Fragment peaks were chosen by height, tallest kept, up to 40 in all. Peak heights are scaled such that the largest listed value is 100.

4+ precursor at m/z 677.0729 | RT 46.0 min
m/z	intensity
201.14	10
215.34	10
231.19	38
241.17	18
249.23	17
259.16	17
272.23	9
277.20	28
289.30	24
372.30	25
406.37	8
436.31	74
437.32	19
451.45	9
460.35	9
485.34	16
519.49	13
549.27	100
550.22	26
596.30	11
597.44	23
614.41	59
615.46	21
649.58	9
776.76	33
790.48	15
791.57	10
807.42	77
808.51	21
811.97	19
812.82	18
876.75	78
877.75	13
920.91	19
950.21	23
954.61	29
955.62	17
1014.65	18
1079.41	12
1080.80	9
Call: [iTRAQ8plex]-EM[Oxidation]DTARTPLSEAEFEEIM[Oxidation]NR
Confidence: 90%
Modifications: an iTRAQ 8-plex tag on the N-terminus, oxidation on M2 and oxidation on M18
Calculated monoisotopic mass: 2704.2627 Da
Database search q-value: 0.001
Source protein: Cleavage and polyadenylation specificity factor subunit 6 (Cpsf6, A6IGS9)
Measured neutral mass: 2704.262 Da
Ion assignments: 272.23 (y(2)-NH3), 289.30 (y(2)), 406.37 (a(1)), 436.31 (y(3)), 437.32 (y(3) isotope), 549.27 (y(4)), 550.22 (y(4) isotope), 776.76 (b(11)++), 790.48 (y(6)-NH3), 807.42 (y(6)), 808.51 (y(6) isotope), 811.97 (b(12)++), 876.75 (b(13)++), 950.21 (b(14)++), 954.61 (y(7)), 955.62 (y(7) isotope), 1014.65 (b(15)++), 1079.41 (b(16)++)

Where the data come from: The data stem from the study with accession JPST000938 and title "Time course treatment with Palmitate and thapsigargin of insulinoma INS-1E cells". Organism(s): Rattus rattus. The protease here was trypsin. Instrument: LTQ Orbitrap Velos (fragmentation by CID). Fragment masses are of low resolution, good to about 0.5 m/z.